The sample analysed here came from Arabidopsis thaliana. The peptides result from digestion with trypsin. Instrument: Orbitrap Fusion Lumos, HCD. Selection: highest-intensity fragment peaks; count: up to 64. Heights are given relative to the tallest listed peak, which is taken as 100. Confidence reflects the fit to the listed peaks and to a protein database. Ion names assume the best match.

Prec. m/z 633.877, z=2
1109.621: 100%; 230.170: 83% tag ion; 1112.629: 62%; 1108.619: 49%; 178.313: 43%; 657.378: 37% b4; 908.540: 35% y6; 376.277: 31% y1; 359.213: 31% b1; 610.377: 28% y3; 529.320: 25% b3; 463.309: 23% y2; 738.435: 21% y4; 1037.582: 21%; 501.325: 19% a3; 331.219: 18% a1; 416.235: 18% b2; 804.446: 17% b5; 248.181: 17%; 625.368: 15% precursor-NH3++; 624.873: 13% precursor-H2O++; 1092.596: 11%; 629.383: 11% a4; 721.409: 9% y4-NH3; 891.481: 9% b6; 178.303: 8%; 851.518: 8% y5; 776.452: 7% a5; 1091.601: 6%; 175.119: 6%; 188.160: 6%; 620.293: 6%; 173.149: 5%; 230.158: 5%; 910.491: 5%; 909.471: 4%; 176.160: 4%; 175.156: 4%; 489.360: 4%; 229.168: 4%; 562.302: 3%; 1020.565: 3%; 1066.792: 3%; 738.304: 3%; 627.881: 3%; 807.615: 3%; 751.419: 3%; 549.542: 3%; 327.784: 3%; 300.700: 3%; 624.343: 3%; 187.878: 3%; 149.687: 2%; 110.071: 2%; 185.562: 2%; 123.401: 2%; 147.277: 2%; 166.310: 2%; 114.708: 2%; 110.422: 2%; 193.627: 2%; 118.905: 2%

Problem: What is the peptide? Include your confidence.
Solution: [+229.1629]-EGLQFSK[+229.1629]
Conf.: 0.99

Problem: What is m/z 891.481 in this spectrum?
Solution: Ion: b6. m/z: 891.481. Corresponds to the first 6 residues (EGLQFS), charge 1+.